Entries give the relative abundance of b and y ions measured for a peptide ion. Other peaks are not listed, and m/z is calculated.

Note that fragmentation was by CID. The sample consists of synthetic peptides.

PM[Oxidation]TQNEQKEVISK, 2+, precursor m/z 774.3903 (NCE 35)
234.1448	249	y2
245.0954	169	b2
346.1431	68	b3
347.2289	359	y3
352.2211	19	y6(2+)
416.2504	10	y7(2+)
446.2973	405	y4
474.2017	114	b4
487.2240	66	b8(2+)
537.7931	36	y9(2+)
551.7453	128	b9(2+)
575.3399	401	y5
588.2446	273	b5
601.2795	252	b10(2+)
601.8224	72	y10(2+)
652.3463	566	y11(2+)
657.8215	255	b11(2+)
701.3376	427	b12(2+)
703.4349	238	y6
717.2872	501	b6
725.8640	489	y12(2+)
831.4935	319	y7
845.3458	286	b7
960.5360	244	y8
973.4407	278	b8
1074.5790	359	y9
1102.4834	225	b9
1201.5518	666	b10
1202.6376	470	y10
1303.6852	675	y11
1314.6359	999	b11
1401.6678	96	b12
1450.7206	8	y12

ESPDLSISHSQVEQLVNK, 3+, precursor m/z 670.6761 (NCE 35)
217.0819	11	b2
237.1577	1	y4(2+)
261.1557	91	y2
301.1870	8	y5(2+)
314.1347	2	b3
360.2242	48	y3
365.7083	26	y6(2+)
415.2425	76	y7(2+)
429.1616	8	b4
473.3082	71	y4
479.2718	8	y8(2+)
483.7300	37	b9(2+)
522.7878	41	y9(2+)
527.2460	28	b10(2+)
542.2457	25	b5
591.2753	60	b11(2+)
591.3173	60	y10(2+)
601.3668	75	y5
629.2777	36	b6
634.8333	369	y11(2+)
691.3754	383	y12(2+)
705.3308	15	b13(2+)
730.4094	189	y6
734.8914	999	y13(2+)
742.3618	29	b7
769.3601	12	b14(2+)
791.4334	97	y14(2+)
825.9021	25	b15(2+)
829.3938	178	b8
829.4778	178	y7
875.4363	59	b16(2+)
897.4733	472	y16(2+)
932.4578	20	b17(2+)
957.5364	9	y8
966.4527	5	b9
1044.5684	11	y9
1053.4847	5	b10
1181.5433	1	b11
1181.6273	1	y10
1280.6117	3	b12
1409.6543	1	b13

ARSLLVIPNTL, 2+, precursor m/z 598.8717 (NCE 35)
228.1455	1	b2
233.1496	7	y2
271.1765	1	b5(2+)
315.1775	1	b3
347.1925	3	y3
377.2527	1	b7(2+)
425.7791	3	b8(2+)
428.2616	13	b4
444.2453	779	y4
482.8005	3	b9(2+)
533.3244	204	b10(2+)
541.3456	35	b5
557.3293	270	y5
640.4141	297	b6
656.3978	16	y6
753.4981	999	b7
769.4818	6	y7
850.5509	3	b8
882.5659	1	y8
964.5938	19	b9
969.5979	4	y9
1065.6415	3	b10

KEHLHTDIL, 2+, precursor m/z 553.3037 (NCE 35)
245.1860	58	y2
258.1448	26	b2
299.6634	1	y5(2+)
323.1770	5	b5(2+)
356.2054	3	y6(2+)
360.2129	6	y3
373.7008	11	b6(2+)
395.2037	46	b3
424.7349	7	y7(2+)
431.2143	371	b7(2+)
461.2606	29	y4
487.7563	999	b8(2+)
489.2562	24	y8(2+)
508.2878	115	b4
598.3195	115	y5
645.3467	131	b5
711.4036	43	y6
746.3944	43	b6
848.4625	60	y7
861.4213	113	b7
974.5054	22	b8
977.5051	38	y8

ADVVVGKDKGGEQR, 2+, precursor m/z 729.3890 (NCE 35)
286.1397	282	b3
303.1775	192	y2
385.2082	196	b4
395.1961	18	y7(2+)
432.2201	22	y3
456.7611	105	b9(2+)
484.2766	68	b5
485.2718	40	b10(2+)
489.2416	78	y4
537.2885	218	y10(2+)
541.2980	47	b6
546.2631	286	y5
578.3038	31	b12(2+)
586.8228	241	y11(2+)
636.3569	999	y12(2+)
669.3930	16	b7
674.3580	563	y6
693.8704	35	y13(2+)
784.4199	264	b8
789.3849	375	y7
912.5149	114	b9
917.4799	147	y8
969.5364	44	b10
974.5014	979	y9
1026.5579	12	b11
1073.5698	361	y10
1155.6005	239	b12
1172.6382	22	y11
1271.7067	7	y12
1283.6591	72	b13

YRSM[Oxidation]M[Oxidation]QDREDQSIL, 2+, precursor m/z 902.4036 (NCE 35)
320.1717	23	b2
332.2180	2	y3
407.2037	8	b3
430.7273	2	y7(2+)
460.2766	36	y4
472.6837	6	b7(2+)
488.2407	1	y8(2+)
550.7343	30	b8(2+)
552.2700	7	y9(2+)
554.2391	11	b4
575.3035	5	y5
615.2555	55	b9(2+)
672.7690	999	b10(2+)
699.3054	12	y11(2+)
701.2745	12	b5
736.7983	43	b11(2+)
742.8214	7	y12(2+)
780.3143	32	b12(2+)
820.8720	43	y13(2+)
829.3331	119	b6
836.8563	127	b13(2+)
860.4472	585	y7
944.3600	284	b7
975.4742	17	y8
1100.4612	8	b8
1103.5327	12	y9
1229.5038	4	b9
1250.5681	9	y10
1344.5308	26	b10
1397.6035	5	y11
1484.6356	24	y12

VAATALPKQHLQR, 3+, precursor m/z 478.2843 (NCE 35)
171.1128	71	b2
175.1190	9	y1
208.6344	2	y3(2+)
242.1499	22	b3
277.1639	7	y4(2+)
303.1775	7	y2
341.1932	5	y5(2+)
343.1976	21	b4
376.7369	4	b8(2+)
405.2407	4	y6(2+)
414.2347	22	b5
440.7662	20	b9(2+)
453.7670	127	y7(2+)
509.2956	25	b10(2+)
510.3091	113	y8(2+)
527.3188	12	b6
545.8276	164	y9(2+)
553.3205	8	y4
565.8376	10	b11(2+)
596.3515	260	y10(2+)
624.3715	33	b7
629.8669	5	b12(2+)
631.8701	999	y11(2+)
667.3886	314	y12(2+)
681.3791	10	y5
752.4665	2	b8
809.4741	3	y6
880.5251	2	b9
906.5268	6	y7
1019.6109	1	y8

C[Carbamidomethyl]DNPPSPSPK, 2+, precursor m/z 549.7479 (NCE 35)
244.1656	61	y2
258.1448	32	y5(2+)
276.0649	303	b2
306.6712	4	y6(2+)
331.1976	13	y3
355.1976	75	y7(2+)
390.1078	401	b3
412.2191	35	y8(2+)
428.2504	218	y4
487.1606	55	b4
515.2824	46	y5
584.2133	14	b5
612.3351	227	y6
671.2454	141	b6
709.3879	999	y7
768.2981	7	b7
823.4308	309	y8
855.3301	59	b8
938.4578	15	y9
952.3829	4	b9

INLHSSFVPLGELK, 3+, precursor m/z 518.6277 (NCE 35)
147.1128	1	y1
195.1234	1	y3(2+)
223.6341	1	y4(2+)
239.6423	1	b4(2+)
260.1969	61	y2
341.2183	1	b3
378.2367	57	y7(2+)
389.2395	3	y3
446.2609	116	y4
449.7427	7	b8(2+)
478.2773	9	b4
498.2691	31	b9(2+)
538.8030	4	y10(2+)
554.8111	21	b10(2+)
559.3450	74	y5
565.3093	3	b5
583.3218	5	b11(2+)
607.3324	5	y11(2+)
647.8431	15	b12(2+)
652.3413	7	b6
656.3978	999	y6
663.8745	77	y12(2+)
704.3852	6	b13(2+)
720.8959	29	y13(2+)
755.4662	23	y7
799.4097	100	b7
898.4781	406	b8
902.5346	5	y8
989.5666	1	y9
995.5309	1	b9
1076.5986	1	y10
1108.6150	1	b10
1294.6790	1	b12

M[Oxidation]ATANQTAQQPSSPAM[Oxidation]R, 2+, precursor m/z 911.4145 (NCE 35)
320.1275	5	b3
322.1544	6	y2
391.1646	5	b4
393.1915	3	y3
445.2134	1	y8(2+)
490.2442	201	y4
505.2075	13	b5
509.2427	1	y9(2+)
544.7613	1	y10(2+)
577.2762	77	y5
595.2852	1	y11(2+)
633.2661	26	b6
659.3145	2	y12(2+)
664.3083	31	y6
716.3359	26	y13(2+)
734.3138	21	b7
751.8544	17	y14(2+)
761.3610	999	y7
802.3783	37	y15(2+)
805.3509	32	b8
837.8969	1	y16(2+)
889.4196	214	y8
933.4095	49	b9
1017.4782	124	y9
1061.4680	357	b10
1088.5153	105	y10
1158.5208	11	b11
1189.5630	108	y11
1245.5529	35	b12
1317.6216	45	y12
1332.5848	95	b13
1429.6376	3	b14
1431.6646	49	y13
1500.6747	8	b15
1502.7017	23	y14
1603.7493	5	y15
1647.7101	18	b16
1674.7864	1	y16

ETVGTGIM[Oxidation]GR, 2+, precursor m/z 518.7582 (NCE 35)
175.1190	21	y1
231.0975	44	b2
232.1404	163	y2
275.1443	3	y5(2+)
325.6682	23	y6(2+)
330.1660	36	b3
354.1789	67	y7(2+)
379.1758	333	y3
387.1874	27	b4
403.7131	341	y8(2+)
454.2369	22	y9(2+)
488.2351	84	b5
492.2599	462	y4
545.2566	13	b6
549.2814	999	y5
650.3290	191	y6
658.3406	19	b7
707.3505	572	y7
805.3760	16	b8
806.4189	169	y8
862.3975	10	b9

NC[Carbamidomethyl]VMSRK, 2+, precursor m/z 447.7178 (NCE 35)
147.1128	72	y1
261.1469	27	y4(2+)
275.0808	610	b2
303.2139	85	y2
310.6811	39	y5(2+)
374.1493	506	b3
390.2459	565	y3
390.6964	565	y6(2+)
505.1898	61	b4
521.2864	911	y4
620.3549	999	y5
748.3229	364	b6
780.3855	26	y6

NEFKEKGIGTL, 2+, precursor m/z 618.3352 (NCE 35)
233.1496	54	y2
244.0928	256	b2
290.1711	72	y3
294.6894	1	y6(2+)
359.2107	2	y7(2+)
391.1612	406	b3
403.2551	13	y4
417.2112	9	b7(2+)
423.2582	43	y8(2+)
460.2766	137	y5
473.7533	58	b8(2+)
496.7924	999	y9(2+)
502.2640	75	b9(2+)
519.2562	33	b4
552.7878	290	b10(2+)
561.3137	296	y10(2+)
588.3715	260	y6
648.2988	158	b5
717.4141	572	y7
776.3937	172	b6
833.4152	46	b7
845.5091	564	y8
946.4993	302	b8
992.5775	632	y9
1003.5208	80	b9
1104.5684	11	b10
1121.6201	5	y10